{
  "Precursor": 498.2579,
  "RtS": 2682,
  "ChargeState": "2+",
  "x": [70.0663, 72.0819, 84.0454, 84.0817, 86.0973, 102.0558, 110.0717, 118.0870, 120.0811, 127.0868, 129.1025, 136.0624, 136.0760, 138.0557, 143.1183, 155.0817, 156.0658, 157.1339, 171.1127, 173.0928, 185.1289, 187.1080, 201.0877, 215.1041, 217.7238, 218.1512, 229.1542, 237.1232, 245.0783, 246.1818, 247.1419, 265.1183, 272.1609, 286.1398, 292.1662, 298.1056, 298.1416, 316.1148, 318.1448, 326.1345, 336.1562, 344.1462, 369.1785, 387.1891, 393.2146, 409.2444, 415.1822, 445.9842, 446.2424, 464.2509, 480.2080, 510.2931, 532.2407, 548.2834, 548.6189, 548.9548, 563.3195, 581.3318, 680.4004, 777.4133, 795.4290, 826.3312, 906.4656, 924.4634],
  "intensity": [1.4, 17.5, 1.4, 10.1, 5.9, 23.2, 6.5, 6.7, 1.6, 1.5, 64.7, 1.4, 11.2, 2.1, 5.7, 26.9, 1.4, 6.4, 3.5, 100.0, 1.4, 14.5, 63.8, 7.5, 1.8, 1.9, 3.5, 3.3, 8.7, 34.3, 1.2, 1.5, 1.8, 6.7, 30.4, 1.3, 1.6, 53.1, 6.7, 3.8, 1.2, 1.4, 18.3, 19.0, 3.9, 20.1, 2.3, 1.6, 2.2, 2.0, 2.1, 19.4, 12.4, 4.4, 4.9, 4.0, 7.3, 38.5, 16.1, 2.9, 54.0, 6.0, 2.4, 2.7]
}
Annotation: y1 118.0870, y2 246.1818, y3 409.2444, y4 510.2931, y5 581.3318, y6 680.4004, y7 795.4290, y8 924.4634, b2 201.0877, b3 316.1148, b4 415.1822, y2-NH3 229.1542, y5-H2O 563.3195, y7-H2O 777.4133, y8-H2O 906.4656, b3-H2O 298.1056, a2 173.0928, a4 387.1891, int VA-CO 143.1183, int VA 171.1127, int DV-CO 187.1080, int DV 215.1041, int TY-CO 237.1232, int ED 245.0783, int TY 265.1183, int VAT 272.1609, int DVA 286.1398, int YK 292.1662, int ATY-H2O 318.1448, int EDV-H2O 326.1345, int ATY 336.1562, int EDV 344.1462, int TYK 393.2146, int ATYK 464.2509, immonium V 72.0819, immonium E-H2O 84.0454, immonium K-NH3 84.0817, immonium E 102.0558, immonium Y 136.0760
Putative peptide: AEDVATYKV
Confidence: confident, 99%
Competing matches: none
Chemical formula: C44H70N10O16
Calculated mass: 994.4971 Da
Bonds covered: 8 of 8
Taxon: Homo sapiens
Observed mass: 994.501 Da

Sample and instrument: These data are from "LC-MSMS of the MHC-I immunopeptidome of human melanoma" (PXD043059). Taxonomy: Homo sapiens. Conditions of this sample: extract: MHC class I immunoprecipitated peptides. Protease digestion: not performed. Spectra from orbitrap.